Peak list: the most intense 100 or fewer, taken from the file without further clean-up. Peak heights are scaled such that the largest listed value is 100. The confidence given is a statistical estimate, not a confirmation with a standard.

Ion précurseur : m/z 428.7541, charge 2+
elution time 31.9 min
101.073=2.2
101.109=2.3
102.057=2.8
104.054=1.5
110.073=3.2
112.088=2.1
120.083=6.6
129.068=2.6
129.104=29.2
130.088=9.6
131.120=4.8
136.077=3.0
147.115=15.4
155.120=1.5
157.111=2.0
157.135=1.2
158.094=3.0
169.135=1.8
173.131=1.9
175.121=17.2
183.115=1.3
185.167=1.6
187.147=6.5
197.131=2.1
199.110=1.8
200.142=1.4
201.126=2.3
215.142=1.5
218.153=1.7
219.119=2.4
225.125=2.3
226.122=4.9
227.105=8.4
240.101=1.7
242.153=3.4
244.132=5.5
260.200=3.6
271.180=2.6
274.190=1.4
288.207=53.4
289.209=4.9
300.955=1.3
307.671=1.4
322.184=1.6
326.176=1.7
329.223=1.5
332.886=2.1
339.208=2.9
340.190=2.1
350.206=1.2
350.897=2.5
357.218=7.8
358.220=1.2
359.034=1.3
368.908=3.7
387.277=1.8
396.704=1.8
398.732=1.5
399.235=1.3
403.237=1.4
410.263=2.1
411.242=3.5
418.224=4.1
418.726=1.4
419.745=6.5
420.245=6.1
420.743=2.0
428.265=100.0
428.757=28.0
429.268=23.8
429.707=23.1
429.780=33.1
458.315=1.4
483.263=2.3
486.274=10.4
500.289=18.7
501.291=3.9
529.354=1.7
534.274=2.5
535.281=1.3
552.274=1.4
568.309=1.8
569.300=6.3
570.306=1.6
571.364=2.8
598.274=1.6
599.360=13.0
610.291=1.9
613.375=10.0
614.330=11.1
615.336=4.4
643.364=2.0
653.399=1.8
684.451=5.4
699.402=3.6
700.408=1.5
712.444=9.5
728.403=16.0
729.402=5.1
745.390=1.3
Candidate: KDIPDLR 0.99
Modified residues: none; Molecular formula: C37H65N11O12; Monoisotopic mass: 855.4814 Da; Mass error: +14.3 ppm; Share of listed intensity explained: 32%; Order taken from the database: none
Interpreted peaks: 101.109 = a1 | 112.088 = immonium R-NH3 | 157.111 = y1-H2O | 158.094 = y1-NH3 | 175.121 = y1 | 226.122 = b2-H2O | 227.105 = b2-NH3 | 244.132 = b2 | 271.180 = y2-NH3 | 288.207 = y2 | 289.209 = y2+i | 326.176 = internal DIP | 329.223 = a3 | 339.208 = b3-H2O | 340.190 = b3-NH3 | 357.218 = b3 | 358.220 = b3+i | 403.237 = y3 | 419.745 = parent-H2O^2 | 420.245 = parent-H2O^2+i | 420.743 = parent-H2O^2+2i | 483.263 = y4-NH3 | 500.289 = y4 | 501.291 = y4+i | 552.274 = b5-NH3 | 569.300 = b5 | 570.306 = b5+i | 613.375 = y5 | 728.403 = y6 | 729.402 = y6+i

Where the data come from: Experimental condition: material: bacterial cells; medium: meat simulation medium; time: exponential growth phase. Digestion: trypsin. Instrument used: Q Exactive HF-X. Fragmentation used: HCD.